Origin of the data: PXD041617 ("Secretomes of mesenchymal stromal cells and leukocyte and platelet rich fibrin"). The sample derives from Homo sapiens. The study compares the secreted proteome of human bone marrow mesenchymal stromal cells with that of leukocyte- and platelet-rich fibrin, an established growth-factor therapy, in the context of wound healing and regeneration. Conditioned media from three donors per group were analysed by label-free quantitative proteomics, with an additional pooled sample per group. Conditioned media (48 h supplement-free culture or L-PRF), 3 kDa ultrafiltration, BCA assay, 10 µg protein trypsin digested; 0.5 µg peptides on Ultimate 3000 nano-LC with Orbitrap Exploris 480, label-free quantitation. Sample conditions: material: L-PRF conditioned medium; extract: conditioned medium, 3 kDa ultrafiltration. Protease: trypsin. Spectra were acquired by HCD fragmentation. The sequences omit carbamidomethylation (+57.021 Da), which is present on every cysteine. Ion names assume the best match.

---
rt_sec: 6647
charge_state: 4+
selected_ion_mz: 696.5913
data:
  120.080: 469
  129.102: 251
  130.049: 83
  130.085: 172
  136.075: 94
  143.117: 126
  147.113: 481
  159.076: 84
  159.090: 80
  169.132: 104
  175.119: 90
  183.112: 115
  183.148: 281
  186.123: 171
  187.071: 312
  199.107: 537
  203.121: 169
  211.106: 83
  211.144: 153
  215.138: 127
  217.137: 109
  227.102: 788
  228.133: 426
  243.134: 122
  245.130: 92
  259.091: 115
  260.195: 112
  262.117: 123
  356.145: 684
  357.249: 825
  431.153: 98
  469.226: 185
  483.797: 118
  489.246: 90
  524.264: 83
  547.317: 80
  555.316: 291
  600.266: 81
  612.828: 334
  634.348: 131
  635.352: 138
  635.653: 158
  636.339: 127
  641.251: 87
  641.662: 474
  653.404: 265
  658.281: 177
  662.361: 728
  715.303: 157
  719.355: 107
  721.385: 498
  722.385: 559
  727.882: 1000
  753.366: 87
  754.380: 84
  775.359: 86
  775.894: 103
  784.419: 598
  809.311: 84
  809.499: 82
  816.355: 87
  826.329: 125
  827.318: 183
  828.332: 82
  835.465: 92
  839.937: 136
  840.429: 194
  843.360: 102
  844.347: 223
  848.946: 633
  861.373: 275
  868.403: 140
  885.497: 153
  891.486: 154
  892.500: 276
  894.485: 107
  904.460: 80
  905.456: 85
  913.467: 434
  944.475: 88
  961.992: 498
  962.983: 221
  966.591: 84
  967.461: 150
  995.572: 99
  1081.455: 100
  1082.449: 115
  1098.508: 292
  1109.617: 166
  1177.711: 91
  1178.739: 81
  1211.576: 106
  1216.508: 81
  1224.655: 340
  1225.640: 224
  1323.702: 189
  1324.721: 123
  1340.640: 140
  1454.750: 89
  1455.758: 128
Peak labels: 147.113 y1 +K, 260.195 y2 +L, 357.249 y3 +P, 653.404 y6 +PAQ, 809.499 y7 +R, 995.572 y8 +W, 1109.617 y9 +N, 555.316 y9²⁺, 1224.655 y10 +D, 612.828 y10²⁺, 1323.702 y11 +V, 662.361 y11²⁺, 1454.750 y12 +M, 727.882 y12²⁺, 784.419 y13²⁺ +L, 848.946 y14²⁺ +E, 913.467 y15²⁺ +E, 961.992 y16²⁺ +P, 641.662 y16³⁺, 228.133 b2 +LN, 489.246 b4 +FN, 861.373 b8, 1216.508 b11 +PEE, 129.102 y1-H2O, 130.085 y1-NH3, 839.937 y14-H2O²⁺, 840.429 y14-NH3²⁺, 904.460 y15-H2O²⁺, 211.106 b2-NH3, 658.281 b6-NH3, 715.303 b7-NH3, 843.360 b8-H2O, 844.347 b8-NH3, 159.076 int(GE-CO), 183.148 int(PL-CO), 187.071 int(GE), 199.107 int(EP-CO), 211.144 int(PL), 215.138 int(EL-CO), 217.137 int(LM-CO), 227.102 int(EP), 243.134 int(EL), 245.130 int(LM), 259.091 int(EE), 262.117 int(NF), 356.145 int(EPE), 469.226 int(PEEL), 600.266 int(PEELM), 120.080 immonium F, 159.090 immonium W, 1455.758 y12 M+1
Candidate: LNFNGEGEPEELMVDNWRPAQPLK
P(correct): 0.99
Chemical formula: C123H187N33O39S; Bonds covered: 16 of 23; Taxon: Homo sapiens
Apparently also in the isolation window: AGAFCLSEDAGLGISSTASLR (3+), giving 175.119 y1, 547.317 y5, 634.348 y6, 721.385 y7, 891.486 y9